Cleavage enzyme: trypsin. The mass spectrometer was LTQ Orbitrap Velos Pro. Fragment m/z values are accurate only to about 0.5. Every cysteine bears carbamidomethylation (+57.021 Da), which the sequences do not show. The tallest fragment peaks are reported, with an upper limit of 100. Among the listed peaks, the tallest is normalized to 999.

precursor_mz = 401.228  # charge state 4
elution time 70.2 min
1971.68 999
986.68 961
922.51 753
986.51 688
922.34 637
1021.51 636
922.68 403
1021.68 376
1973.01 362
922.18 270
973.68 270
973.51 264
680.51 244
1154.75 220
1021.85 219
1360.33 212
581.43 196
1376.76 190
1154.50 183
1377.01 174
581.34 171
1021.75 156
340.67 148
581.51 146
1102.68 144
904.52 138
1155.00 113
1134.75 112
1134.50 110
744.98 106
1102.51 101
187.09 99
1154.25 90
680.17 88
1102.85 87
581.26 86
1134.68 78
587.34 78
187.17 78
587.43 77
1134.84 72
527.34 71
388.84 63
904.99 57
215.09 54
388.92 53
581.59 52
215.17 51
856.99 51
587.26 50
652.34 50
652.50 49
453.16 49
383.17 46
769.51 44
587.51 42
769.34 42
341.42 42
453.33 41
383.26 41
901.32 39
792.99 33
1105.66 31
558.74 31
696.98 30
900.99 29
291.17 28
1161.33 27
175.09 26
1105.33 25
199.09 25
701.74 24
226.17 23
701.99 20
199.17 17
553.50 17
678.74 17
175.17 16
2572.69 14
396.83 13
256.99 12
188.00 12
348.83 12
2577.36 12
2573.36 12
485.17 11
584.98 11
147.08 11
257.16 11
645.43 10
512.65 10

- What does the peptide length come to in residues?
  Its length is 13 residues.

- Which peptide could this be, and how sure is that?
  KPLEIVEDKDFLR (prob. 90%)

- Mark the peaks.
  y(1) 175.09; b(2) 226.17; b(5)++ 291.17; b(6)++ 340.67; b(5) 581.43; y(11)-H2O++ 680.17; b(6) 680.51; y(7)-H2O 904.52; y(7) 922.51; y(8) 1021.51; y(9) 1134.75; y(11) 1376.76

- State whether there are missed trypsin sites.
  The sequence shows 1: after K9.

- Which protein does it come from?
  Energy-coupling factor transporter ATP-binding protein EcfA1 (ecfA1, Q6MSQ1, Mycoplasma mycoides), residues 357 to 369.